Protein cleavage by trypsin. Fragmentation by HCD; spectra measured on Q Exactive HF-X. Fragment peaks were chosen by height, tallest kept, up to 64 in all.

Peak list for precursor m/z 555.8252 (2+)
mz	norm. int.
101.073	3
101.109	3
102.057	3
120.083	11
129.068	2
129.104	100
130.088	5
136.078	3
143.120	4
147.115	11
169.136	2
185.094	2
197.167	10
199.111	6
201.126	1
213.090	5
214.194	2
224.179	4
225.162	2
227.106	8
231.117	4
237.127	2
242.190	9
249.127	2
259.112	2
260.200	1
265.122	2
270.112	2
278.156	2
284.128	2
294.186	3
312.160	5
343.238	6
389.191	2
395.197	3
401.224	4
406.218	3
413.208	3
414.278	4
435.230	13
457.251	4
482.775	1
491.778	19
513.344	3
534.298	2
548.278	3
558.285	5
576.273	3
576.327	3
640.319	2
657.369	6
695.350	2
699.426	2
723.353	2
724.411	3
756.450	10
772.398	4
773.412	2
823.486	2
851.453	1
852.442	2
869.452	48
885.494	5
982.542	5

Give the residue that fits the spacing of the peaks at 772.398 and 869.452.
The separation is 97.054, consistent with proline (P) at residue mass 97.053.

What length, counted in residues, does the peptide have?
Its length is 9 residues.

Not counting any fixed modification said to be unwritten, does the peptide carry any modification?
The answer is no.

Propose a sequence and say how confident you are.
KIPDVTYFK (prob. 90%)

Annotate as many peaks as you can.
101.11 (a1), 120.08 (imm(F)), 129.10 (y1-H2O), 130.09 (y1-NH3), 136.08 (imm(Y)), 147.12 (y1), 214.19 (a2), 224.18 (b2-H2O), 225.16 (b2-NH3), 242.19 (b2), 294.19 (y2), 312.16 (PDV internal), 413.21 (PDVT internal), 435.23 (y7++), 457.25 (y3), 491.78 (y8++), 576.27 (PDVTY internal), 657.37 (y5), 772.40 (y6), 869.45 (y7), 982.54 (y8)
Likely co-fragmented peptide: GAPEGWVAPVK [z=2] - 129.07 (b2), 343.24 (y3), 414.28 (y4), 513.34 (y5), 699.43 (y6), 756.45 (y7), 885.49 (y8)